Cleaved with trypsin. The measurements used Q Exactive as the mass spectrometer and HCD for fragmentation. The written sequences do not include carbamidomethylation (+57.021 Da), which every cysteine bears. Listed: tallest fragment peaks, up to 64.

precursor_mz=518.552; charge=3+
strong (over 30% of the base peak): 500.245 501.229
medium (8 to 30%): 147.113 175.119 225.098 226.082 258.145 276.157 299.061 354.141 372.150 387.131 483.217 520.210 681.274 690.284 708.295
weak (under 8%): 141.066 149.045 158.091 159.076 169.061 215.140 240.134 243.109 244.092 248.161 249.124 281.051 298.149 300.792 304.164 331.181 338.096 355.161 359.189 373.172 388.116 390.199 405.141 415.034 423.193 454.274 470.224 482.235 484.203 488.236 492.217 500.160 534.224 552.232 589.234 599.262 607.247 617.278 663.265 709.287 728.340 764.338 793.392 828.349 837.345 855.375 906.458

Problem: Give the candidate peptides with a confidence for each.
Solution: EGDVHSTFEEM(ox)EK
Chance of being right: 99%

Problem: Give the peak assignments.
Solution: y1 +K = 147.113; y2 +E = 276.157; y3 +M(ox) = 423.193; y4 +E = 552.232; y5 +E = 681.274; y6 +F = 828.349; y2-H2O = 258.145; y4-CH4SO = 488.236; y4-H2O = 534.224; y5-CH4SO = 617.278; y5-H2O = 663.265; b2-H2O = 169.061; b5-H2O = 520.210; b6-H2O = 607.247; b7-H2O = 708.295; b8-H2O = 855.375; a2 = 159.076

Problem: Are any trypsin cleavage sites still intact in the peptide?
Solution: There are none.